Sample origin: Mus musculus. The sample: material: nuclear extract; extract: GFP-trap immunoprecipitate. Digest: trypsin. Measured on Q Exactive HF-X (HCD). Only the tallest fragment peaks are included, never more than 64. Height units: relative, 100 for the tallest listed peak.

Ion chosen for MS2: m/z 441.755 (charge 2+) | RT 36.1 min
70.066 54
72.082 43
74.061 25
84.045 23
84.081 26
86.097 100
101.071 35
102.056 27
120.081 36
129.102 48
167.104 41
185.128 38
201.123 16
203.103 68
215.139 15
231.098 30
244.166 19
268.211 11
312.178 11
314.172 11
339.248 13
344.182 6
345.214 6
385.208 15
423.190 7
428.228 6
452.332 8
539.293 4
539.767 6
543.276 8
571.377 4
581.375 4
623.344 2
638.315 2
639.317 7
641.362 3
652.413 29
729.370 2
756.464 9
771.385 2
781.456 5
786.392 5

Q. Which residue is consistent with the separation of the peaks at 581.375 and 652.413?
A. gap=71.038; residue=alanine (A); residue mass=71.037

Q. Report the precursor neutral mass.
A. Neutral mass = 2 × (m/z − 1.00728) = 881.495 Da.

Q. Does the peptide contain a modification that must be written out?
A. Yes, list a heavy SILAC label on K8.

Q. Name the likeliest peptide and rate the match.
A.
  TEAEIALK[+8.0142]	99%

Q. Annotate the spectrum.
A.
  268.211 y2
  339.248 y3
  452.332 y4
  581.375 y5
  652.413 y6
  781.456 y7
  231.098 b2
  74.061 a1
  203.103 a2
  314.172 internal AEI
  385.208 internal AEIA
  84.045 imm E-H2O
  86.097 imm L/I
  102.056 imm E